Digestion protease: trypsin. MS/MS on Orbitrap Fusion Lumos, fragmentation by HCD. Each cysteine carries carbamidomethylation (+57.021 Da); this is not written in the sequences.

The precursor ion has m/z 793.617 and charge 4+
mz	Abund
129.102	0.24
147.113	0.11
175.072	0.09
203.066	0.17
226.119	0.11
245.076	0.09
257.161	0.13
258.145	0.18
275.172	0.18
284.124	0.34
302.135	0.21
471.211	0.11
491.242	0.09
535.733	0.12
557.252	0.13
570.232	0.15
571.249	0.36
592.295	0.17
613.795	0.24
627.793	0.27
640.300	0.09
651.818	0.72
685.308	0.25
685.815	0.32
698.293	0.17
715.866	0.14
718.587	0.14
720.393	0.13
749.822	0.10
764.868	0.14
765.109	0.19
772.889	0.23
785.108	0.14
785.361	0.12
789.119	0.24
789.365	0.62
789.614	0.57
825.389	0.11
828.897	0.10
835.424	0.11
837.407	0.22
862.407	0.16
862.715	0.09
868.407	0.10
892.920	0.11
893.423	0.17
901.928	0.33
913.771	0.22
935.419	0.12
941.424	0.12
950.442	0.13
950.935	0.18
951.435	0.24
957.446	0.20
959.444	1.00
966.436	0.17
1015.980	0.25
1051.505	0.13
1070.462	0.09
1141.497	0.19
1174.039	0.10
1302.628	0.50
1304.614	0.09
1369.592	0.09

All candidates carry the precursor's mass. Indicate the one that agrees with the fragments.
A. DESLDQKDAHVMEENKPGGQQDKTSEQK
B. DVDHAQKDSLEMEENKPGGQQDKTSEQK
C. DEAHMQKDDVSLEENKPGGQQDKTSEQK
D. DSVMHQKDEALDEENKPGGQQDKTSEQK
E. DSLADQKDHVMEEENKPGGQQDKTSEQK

Option D. Ion types: b and y; matched: 18 for A, 17 for B, 19 for C, 33 for D and 18 for E.

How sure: confident
Annotation: 147.113 y1+, 275.172 y2+, 491.242 y4+, 592.295 y5+, 720.393 y6+, 835.424 y7+, 1302.628 y12+, 651.818 y12++, 715.866 y13++, 772.889 y14++, 837.407 y15++, 901.928 y16++, 959.444 y17++, 1015.980 y18++, 1051.505 y19++, 825.389 y22+++, 913.771 y24+++, 957.446 y25+++, 203.066 b2+, 302.135 b3+, 570.232 b5+, 698.293 b6+, 941.424 b8+, 471.211 b8++, 1070.462 b9+, 535.733 b9++, 1141.497 b10+, 571.249 b10++, 627.793 b11++, 685.308 b12++, 749.822 b13++, 935.419 b16++, 966.436 b26+++, 129.102 y1-H2O+, 257.161 y2-H2O+, 258.145 y2-NH3+, 828.897 y15-NH3++, 892.920 y16-H2O++, 893.423 y16-NH3++, 950.442 y17-H2O++, 950.935 y17-NH3++, 284.124 b3-H2O+, 175.072 a2+, 789.119 precursor-H2O++++, 789.365 precursor-NH3++++, 245.076 internal-DE, 685.815 b12++ isotope, 789.614 precursor-NH3++++ isotope, 951.435 y17-NH3++ isotope